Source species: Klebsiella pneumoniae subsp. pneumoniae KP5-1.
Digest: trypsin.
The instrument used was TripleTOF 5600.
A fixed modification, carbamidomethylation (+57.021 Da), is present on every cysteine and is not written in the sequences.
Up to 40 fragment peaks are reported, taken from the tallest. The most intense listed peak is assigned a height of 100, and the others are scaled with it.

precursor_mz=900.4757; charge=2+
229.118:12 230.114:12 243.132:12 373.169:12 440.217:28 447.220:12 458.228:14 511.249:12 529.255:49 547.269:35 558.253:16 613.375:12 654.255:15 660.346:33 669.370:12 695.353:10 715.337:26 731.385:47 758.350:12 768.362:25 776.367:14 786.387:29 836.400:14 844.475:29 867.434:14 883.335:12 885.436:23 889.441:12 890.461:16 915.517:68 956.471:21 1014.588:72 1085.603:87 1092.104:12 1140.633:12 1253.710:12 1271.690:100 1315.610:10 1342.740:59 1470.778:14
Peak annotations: y5 = 547.269, y6 = 660.346, y7 = 731.385, y8 = 844.475, y9 = 915.517, y10 = 1014.588, y11 = 1085.603, y12 = 1271.690, y13 = 1342.740, y14 = 1470.778, b2 = 229.118, b4 = 458.228, b5 = 529.255, b6 = 715.337, b7 = 786.387, b8 = 885.436, b9 = 956.471, b11 = 1140.633, b12 = 1253.710, y3-H2O = 373.169, b4-H2O = 440.217, b5-H2O = 511.249, b7-H2O = 768.362, b8-H2O = 867.434, int TQ = 230.114
Peptide call: DLTQAWAVAIALGVEDK
Estimated probability: 0.99
Modifications: none; Chemical formula: C81H130N20O26; Explained intensity: 82%; Backbone bonds with an ion: 11 of 16; Protein's organism: Klebsiella pneumoniae; Measured neutral mass: 1798.937 Da; Residues the ladder does not order: D1-L2, G13-K17